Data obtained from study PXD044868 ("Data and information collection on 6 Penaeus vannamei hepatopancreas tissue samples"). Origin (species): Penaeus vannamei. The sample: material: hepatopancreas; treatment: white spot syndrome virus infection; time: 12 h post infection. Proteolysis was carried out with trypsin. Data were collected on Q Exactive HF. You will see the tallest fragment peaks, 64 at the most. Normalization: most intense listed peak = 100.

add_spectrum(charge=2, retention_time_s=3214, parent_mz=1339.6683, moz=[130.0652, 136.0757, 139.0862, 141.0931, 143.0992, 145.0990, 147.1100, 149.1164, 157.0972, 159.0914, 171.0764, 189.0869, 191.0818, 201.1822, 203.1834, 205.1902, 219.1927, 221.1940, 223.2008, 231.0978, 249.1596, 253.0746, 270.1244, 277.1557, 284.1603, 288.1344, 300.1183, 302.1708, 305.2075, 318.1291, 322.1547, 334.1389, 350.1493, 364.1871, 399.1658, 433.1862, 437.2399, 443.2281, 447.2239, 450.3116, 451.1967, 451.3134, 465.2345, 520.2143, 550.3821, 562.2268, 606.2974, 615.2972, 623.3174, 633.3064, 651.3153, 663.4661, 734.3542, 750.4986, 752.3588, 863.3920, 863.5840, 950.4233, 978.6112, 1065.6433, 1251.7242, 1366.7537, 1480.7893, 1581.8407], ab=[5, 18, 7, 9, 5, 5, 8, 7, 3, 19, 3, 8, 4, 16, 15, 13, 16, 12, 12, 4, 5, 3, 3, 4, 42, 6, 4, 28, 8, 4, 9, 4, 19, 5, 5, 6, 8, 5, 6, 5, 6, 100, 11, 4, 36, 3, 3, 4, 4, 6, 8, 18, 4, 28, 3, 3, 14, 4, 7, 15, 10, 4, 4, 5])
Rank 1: TSIYWTESETNDWSDLSLVK(itraq8) (0.99)
PTMs: an iTRAQ 8-plex tag on K20; Molecular formula: C113[13C]7H180N27[15N]O41; Share of listed intensity explained: 73%
Fragment ions: y1 (451.3134) | y2 (550.3821) | y3 (663.4661) | y4 (750.4986) | y5 (863.5840) | y6 (978.6112) | y7 (1065.6433) | y8 (1251.7242) | y9 (1366.7537) | y10 (1480.7893) | y11 (1581.8407) | b2 (189.0869) | b3 (302.1708) | b4 (465.2345) | b5 (651.3153) | b6 (752.3588) | b2-H2O (171.0764) | b3-H2O (284.1603) | b4-H2O (447.2239) | b5-H2O (633.3064) | b6-H2O (734.3542) | b7-H2O (863.3920) | b8-H2O (950.4233) | a4 (437.2399) | a5 (623.3174) | internal TE (231.0978) | internal IY-CO (249.1596) | internal WT-H2O (270.1244) | internal IY (277.1557) | internal WT (288.1344) | internal TES-H2O (300.1183) | internal TES (318.1291) | internal YW-CO (322.1547) | internal YW (350.1493) | internal SIY (364.1871) | internal YWT-H2O (433.1862) | internal YWT (451.1967) | immonium Y (136.0757) | immonium W (159.0914)